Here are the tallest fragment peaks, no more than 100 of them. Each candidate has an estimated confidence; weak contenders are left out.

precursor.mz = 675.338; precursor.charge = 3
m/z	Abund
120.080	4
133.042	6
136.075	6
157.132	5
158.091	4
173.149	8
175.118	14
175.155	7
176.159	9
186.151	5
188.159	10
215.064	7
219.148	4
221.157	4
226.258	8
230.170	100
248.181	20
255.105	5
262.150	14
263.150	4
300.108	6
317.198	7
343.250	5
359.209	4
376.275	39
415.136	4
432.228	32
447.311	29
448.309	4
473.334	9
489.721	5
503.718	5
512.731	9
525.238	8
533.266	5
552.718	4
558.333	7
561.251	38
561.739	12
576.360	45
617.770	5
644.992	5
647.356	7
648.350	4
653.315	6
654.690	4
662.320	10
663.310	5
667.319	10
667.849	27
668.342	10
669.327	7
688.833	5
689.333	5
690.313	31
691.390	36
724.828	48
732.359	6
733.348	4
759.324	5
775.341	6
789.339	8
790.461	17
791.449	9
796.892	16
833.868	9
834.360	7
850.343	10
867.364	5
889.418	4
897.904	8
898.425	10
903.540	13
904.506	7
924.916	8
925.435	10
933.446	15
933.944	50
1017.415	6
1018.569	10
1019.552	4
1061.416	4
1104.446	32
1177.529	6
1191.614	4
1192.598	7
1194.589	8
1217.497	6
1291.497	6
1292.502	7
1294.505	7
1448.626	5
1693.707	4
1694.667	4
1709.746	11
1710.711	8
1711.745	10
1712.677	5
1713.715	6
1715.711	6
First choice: [TMT6plex]-SDEEC[Carbamidomethyl]RDLVDEAK[TMT6plex] 99%
PTMs: a TMT 6/10/11-plex tag on the N-terminus, carbamidomethylation on C5 and a TMT 6/10/11-plex tag on K13
Formula: C77[13C]8H140N20[15N]2O32S
Calculated mass: 2022.9934 Da
Intensity explained: 52%
Cleavages seen: 12 of 12
From protein: Kelch-like protein 20 (KLHL20, Q9Y2M5)
Taxon: Homo sapiens
Observed mass: 2022.992 Da
Residues the ladder does not order: none
Peak labels: 376.275 -> y1 | 447.311 -> y2 | 576.360 -> y3 | 691.390 -> y4 | 790.461 -> y5 | 903.540 -> y6 | 1018.569 -> y7 | 667.849 -> y9 2+ | 732.359 -> y10 2+ | 796.892 -> y11 2+ | 317.198 -> b1 | 432.228 -> b2 | 690.313 -> b4 | 850.343 -> b5 | 503.718 -> b6 2+ | 561.251 -> b7 2+ | 617.770 -> b8 2+ | 667.319 -> b9 2+ | 1448.626 -> b10 | 724.828 -> b10 2+ | 789.339 -> b11 2+ | 1104.446 -> b7-NH3 | 552.718 -> b7-NH3 2+ | 662.320 -> a4 | 669.327 -> p-H2O 3+ | 133.042 -> imm(C(cam)) | 230.170 -> tag ion

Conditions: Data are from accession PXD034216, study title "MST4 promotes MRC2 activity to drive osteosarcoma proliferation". The sample under study is from Homo sapiens. Conditions of this sample: strain: SaOS-2; material: osteosarcoma cells; tmt mix: MST4 overexpression and empty vector control, three replicates each. Digestion of the proteins employed trypsin. Fragment spectra were generated by HCD and measured on Orbitrap Fusion.